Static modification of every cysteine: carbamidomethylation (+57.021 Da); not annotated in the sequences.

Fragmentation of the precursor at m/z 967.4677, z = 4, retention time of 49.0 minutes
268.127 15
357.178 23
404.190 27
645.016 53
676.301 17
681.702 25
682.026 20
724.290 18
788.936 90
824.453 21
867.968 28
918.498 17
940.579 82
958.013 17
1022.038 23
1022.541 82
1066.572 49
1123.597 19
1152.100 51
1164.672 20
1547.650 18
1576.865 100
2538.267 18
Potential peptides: {"NAAFGQSGGANSDSNSVGNAQPTSAPSVESHPVLEK(gg)LK": "strong, 85%"}
Mods: a diglycine remnant of ubiquitin on K36
Share of listed intensity explained: 88%
Protein match: YTH domain-containing family protein 1 (Ythdf1, P59326)
Observed mass: 3865.842 Da
Residues whose order the peaks leave open: N1-F4, G5-S7, G8-V17, A20-Q21, P26-E29, S30-H31, P32-K38
Identified fragments:
- 357.178: internal-PTSA
- 404.190: b4
- 645.016: y17³⁺
- 676.301: b7
- 788.936: y13²⁺
- 824.453: y14²⁺
- 867.968: y15²⁺
- 918.498: y16²⁺
- 940.579: y7
- 958.013: y17-H2O²⁺
- 1022.038: y18-H2O²⁺
- 1022.541: y18-NH3²⁺
- 1066.572: y19²⁺
- 1123.597: y20²⁺
- 1152.100: y21²⁺
- 1164.672: y9
- 1547.650: b17-NH3
- 1576.865: y13

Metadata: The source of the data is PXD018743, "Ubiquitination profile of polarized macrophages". Sample species: Mus musculus. Recorded for this sample: material: macrophages; treatment: lipopolysaccharide; extract: K-ε-GG ubiquitin remnant peptide enrichment. The digest was prepared with trypsin. Instrument: Q Exactive, HCD.